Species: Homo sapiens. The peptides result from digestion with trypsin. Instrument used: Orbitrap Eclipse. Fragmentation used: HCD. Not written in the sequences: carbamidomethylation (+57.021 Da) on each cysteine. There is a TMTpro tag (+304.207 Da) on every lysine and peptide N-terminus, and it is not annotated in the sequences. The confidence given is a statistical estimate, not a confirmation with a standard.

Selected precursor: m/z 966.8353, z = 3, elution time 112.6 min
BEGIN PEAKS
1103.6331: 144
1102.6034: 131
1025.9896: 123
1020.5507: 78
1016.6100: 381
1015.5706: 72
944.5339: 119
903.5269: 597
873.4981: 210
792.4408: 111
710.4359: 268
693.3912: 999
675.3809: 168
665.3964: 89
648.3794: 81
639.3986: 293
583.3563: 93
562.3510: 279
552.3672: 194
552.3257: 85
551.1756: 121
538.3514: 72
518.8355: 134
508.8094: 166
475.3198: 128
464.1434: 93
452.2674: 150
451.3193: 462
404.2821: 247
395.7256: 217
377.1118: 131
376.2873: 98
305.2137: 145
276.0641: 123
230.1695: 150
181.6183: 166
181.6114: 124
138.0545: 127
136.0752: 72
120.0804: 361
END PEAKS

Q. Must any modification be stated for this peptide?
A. No, none.

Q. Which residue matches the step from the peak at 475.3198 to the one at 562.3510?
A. The match is serine (S): gap 87.0312, residue mass 87.0320.

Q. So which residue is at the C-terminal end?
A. Lysine, K.

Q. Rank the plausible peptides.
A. VASMPLISSTCDMVSAAYASTK [99%]

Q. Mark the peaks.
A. y1 451.3193, y2 552.3672, y3 639.3986, y4 710.4359, y5 873.4981, y6 944.5339, y7 1015.5706, y8 1102.6034, b1 404.2821, b2 475.3198, b3 562.3510, b4 693.3912, b6 903.5269, b7 1016.6100, b8 1103.6331, b4-H2O 675.3809, a1 376.2873, a4 665.3964, internal-CD 276.0641, internal-TCD 377.1118, internal-STCD 464.1434, immonium Y 136.0752, whole tag 305.2137

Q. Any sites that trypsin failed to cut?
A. There are none.